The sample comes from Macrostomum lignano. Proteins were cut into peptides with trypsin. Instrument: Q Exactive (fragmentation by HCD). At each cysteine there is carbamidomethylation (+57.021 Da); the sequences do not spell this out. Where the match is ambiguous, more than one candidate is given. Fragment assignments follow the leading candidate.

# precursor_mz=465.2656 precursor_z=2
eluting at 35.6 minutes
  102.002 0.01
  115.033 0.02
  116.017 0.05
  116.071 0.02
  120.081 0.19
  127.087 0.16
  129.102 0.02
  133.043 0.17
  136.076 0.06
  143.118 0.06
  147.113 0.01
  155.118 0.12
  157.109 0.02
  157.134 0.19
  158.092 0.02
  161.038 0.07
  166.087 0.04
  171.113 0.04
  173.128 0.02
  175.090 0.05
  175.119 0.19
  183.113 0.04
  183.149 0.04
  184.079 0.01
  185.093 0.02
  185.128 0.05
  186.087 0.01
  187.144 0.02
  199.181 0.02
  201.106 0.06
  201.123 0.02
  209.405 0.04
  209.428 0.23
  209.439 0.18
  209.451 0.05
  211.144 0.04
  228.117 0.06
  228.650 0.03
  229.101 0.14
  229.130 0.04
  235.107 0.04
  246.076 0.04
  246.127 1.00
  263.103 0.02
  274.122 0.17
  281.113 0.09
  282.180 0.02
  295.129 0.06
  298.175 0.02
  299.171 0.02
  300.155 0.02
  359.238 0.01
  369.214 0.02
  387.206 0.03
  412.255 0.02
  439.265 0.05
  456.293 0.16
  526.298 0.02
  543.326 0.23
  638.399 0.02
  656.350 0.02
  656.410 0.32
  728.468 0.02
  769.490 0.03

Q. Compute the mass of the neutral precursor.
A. 928.517 Da, found by subtracting 1.00728 from the m/z and multiplying the difference by 2.

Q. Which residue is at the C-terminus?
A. Arginine (R).

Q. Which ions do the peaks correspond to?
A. 246.13 = a2; 656.41 = y6; 543.33 = y5; 175.12 = y1; 157.13 = int(LA-CO); 133.04 = a1; 274.12 = b2; 456.29 = y4; 185.13 = int(LA); 439.27 = y4-NH3; 183.11 = int(LS-H2O); 183.15 = int(PL-CO); 211.14 = int(PL); 229.13 = y2-NH3; 387.21 = b3; 769.49 = y7; 228.65 = y4(2+); 282.18 = int(PLA); 173.13 = int(LS-CO); 638.40 = y6-H2O; 158.09 = y1-NH3; 526.30 = y5-NH3; 298.18 = int(LSP); 201.12 = int(LS); 157.11 = y1-H2O; 185.09 = int(SP); 369.21 = int(SPLA); 359.24 = y3

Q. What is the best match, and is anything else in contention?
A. {"CLLSPLAR": "99%"}